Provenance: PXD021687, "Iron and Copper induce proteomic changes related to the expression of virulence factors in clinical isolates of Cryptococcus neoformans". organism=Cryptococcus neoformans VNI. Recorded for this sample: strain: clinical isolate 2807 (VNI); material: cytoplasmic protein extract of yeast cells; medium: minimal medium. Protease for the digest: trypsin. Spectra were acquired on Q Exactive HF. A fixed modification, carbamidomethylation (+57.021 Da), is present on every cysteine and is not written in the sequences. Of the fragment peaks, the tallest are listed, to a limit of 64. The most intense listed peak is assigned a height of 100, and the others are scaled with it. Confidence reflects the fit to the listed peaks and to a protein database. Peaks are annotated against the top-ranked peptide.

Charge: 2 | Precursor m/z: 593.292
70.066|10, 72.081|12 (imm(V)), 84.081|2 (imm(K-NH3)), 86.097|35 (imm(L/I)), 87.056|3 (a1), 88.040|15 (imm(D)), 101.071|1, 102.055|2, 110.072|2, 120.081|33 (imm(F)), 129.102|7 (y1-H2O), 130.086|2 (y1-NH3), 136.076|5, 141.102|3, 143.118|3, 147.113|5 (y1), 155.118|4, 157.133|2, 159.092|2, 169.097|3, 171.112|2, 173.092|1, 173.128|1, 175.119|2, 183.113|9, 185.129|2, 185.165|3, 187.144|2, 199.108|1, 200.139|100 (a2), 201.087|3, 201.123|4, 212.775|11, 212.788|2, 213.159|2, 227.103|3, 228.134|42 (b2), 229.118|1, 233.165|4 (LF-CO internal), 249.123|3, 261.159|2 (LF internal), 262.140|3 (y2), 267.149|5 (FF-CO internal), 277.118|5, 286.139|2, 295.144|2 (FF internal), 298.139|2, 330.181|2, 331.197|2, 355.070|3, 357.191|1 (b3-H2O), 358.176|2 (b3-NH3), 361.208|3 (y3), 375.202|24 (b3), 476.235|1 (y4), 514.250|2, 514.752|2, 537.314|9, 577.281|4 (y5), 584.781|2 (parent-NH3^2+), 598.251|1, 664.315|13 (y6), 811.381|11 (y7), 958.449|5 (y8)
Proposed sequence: NLFFSTDVDK (confidence 99%)
Share of listed intensity explained: 74%; From protein: UDP-glucose 6-dehydrogenase (CNAG_04969, J9VR87); Position in protein: 70-79; Protein's organism: Cryptococcus neoformans; Stretches of unproven order: N1-L2